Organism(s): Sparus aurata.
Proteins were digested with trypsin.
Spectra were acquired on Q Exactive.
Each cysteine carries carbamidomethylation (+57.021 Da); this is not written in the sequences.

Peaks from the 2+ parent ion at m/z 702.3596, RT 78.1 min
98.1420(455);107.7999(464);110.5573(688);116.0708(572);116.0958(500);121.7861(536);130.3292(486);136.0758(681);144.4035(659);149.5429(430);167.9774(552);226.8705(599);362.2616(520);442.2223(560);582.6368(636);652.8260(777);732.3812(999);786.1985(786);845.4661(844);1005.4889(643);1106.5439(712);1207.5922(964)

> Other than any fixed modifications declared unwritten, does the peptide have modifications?
No, none to report.

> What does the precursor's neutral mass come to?
1402.705 Da, the result of (m/z minus 1.00728) times 2.

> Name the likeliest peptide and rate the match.
VPTTCLMNVVNR
Estimated probability: 99%

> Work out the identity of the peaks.
y_11(2+) (652.8260); y_6 (732.3812); y_7 (845.4661); y_8 (1005.4889); y_9 (1106.5439); y_10 (1207.5922)

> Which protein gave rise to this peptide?
L-serine deaminase (srr, A0A671YXE8), residues 129 to 140.

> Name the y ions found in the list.
y6, y7, y8, y9, y10 and y11.

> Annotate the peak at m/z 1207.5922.
The peak at m/z 1207.5922 is the ion y_10, which here means the last 10 residues (TTCLMNVVNR), charge 1+.